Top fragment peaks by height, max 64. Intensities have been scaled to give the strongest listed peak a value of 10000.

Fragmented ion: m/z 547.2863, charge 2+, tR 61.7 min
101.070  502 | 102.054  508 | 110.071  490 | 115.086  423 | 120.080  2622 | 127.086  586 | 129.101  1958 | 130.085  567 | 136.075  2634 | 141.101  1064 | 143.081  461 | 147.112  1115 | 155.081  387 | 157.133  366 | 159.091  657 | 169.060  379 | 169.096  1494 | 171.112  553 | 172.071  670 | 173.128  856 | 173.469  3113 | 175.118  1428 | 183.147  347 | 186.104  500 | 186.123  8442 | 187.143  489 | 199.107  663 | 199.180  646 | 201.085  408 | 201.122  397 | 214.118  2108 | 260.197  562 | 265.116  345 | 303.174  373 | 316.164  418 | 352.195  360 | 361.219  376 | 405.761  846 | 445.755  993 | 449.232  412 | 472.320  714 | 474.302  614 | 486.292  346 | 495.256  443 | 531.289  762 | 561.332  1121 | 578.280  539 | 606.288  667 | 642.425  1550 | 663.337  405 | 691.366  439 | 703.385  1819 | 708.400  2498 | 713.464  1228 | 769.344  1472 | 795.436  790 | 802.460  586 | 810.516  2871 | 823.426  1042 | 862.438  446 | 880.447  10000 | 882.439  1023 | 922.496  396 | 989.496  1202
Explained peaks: {"175.118": "y1", "361.219": "y3", "474.302": "y4", "561.332": "y5", "708.400": "y6", "823.426": "y7", "880.447": "y8", "214.118": "b2", "862.438": "y8-H2O", "186.123": "a2", "173.128": "SL-CO internal", "201.122": "SL internal", "120.080": "immonium F"}
Top hit: NVGDFSLSVR, confident
Chemical formula: C47H76N14O16 | Theoretical neutral mass: 1092.5564 Da | Intensity explained: 43% | Bonds covered: 7 of 9 | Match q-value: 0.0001 | Order not shown by the fragments: N1-V2, S8-V9

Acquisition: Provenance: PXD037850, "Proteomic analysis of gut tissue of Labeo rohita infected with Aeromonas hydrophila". Derived from Labeo rohita. Conditions of this sample: material: intestine tissue; treatment: vehicle (PBS injection); time: 48 hours post infection. Digested with trypsin. Precursors were fragmented using HCD; instrument: Orbitrap Fusion.